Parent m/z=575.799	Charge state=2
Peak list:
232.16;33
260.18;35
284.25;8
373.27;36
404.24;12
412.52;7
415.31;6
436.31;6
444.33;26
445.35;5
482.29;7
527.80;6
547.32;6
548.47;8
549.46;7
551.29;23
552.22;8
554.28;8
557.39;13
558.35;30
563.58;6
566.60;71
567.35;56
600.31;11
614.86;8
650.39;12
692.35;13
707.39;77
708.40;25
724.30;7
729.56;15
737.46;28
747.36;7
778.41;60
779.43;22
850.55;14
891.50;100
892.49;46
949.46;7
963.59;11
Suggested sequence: C(+57.02)VLAGVFGAEK
Conf.: 0.99
Modifications: carbamidomethylation on C1 | Elemental formula: C51H83N13O15S | Explained intensity: 69% | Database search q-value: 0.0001 | Neutral mass: 1149.583 Da | Residues whose order the peaks leave open: C1-V2, G8-K11
Annotated peaks:
m/z 891.50: y9
m/z 707.39: y7
m/z 566.60: precursor-H2O(2+)
m/z 778.41: y8
m/z 892.49: y9+i
m/z 373.27: b3
m/z 260.18: b2
m/z 232.16: a2
m/z 444.33: b4
m/z 708.40: y7+i
m/z 551.29: y5
m/z 779.43: y8+i
m/z 650.39: y6
m/z 404.24: y4
m/z 600.31: b6
m/z 552.22: y5+i
m/z 747.36: b7
m/z 445.35: b4+i

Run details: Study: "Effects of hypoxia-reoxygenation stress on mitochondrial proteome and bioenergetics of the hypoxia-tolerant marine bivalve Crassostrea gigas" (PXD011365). Source organism: Magallana gigas. Recorded for this sample: material: gill mitochondria; extract: phosphoprotein-enriched mitochondrial proteins. Digestion was done with trypsin. Expect fragment mass errors of up to 0.5 m/z.